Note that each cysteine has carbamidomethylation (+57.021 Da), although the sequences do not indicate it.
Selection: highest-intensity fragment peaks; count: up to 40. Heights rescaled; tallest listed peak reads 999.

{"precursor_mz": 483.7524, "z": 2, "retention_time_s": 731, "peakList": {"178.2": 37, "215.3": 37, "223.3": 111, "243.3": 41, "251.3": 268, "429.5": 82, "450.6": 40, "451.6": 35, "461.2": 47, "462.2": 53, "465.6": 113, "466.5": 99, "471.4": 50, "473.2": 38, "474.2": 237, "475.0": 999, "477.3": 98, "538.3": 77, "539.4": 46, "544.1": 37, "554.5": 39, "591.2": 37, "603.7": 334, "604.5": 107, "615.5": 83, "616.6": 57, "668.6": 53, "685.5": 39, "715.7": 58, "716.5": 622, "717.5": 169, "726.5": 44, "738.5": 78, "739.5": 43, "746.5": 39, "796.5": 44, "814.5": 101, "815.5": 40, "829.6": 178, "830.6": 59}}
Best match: HLTGEFEK[Label:13C(6)]
Posterior probability: 0.99
Elemental formula: C37[13C]6H65N11O14
Precursor mass error: -1.2 ppm
Share of listed intensity explained: 60%
Bond coverage: 6 of 7
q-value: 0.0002
Source protein: GTP-binding nuclear protein Ran (RAN, P62826)
Residues: 30-37
Protein's organism: Homo sapiens
Measured neutral mass: 965.490 Da
Order taken from the database: G4-E5
Assigned peaks:
- 429.5: y3
- 615.5: y5
- 716.5: y6
- 829.6: y7
- 251.3: b2
- 538.3: b5
- 685.5: b6
- 814.5: b7
- 796.5: b7-H2O
- 223.3: a2
- 475.0: precursor-H2O 2+
- 717.5: y6 isotope
- 815.5: b7 isotope
- 830.6: y7 isotope

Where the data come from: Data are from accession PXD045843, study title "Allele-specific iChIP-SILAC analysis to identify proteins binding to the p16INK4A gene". Organism of origin: Homo sapiens. SILAC heavy/light cells mixed, anti-FLAG iChIP, short SDS-PAGE cut into 6 gel pieces, in-gel trypsin digestion; nano-LC C18 reversed phase on LTQ Orbitrap Velos. Experimental condition: strain: HCT116; material: cells; treatment: anti-FLAG immunoprecipitation (iChIP of p16INK4A locus). The digesting enzyme was trypsin. MS instrument: LTQ Orbitrap Velos | fragmentation: CID. Fragment m/z values are accurate only to about 0.5.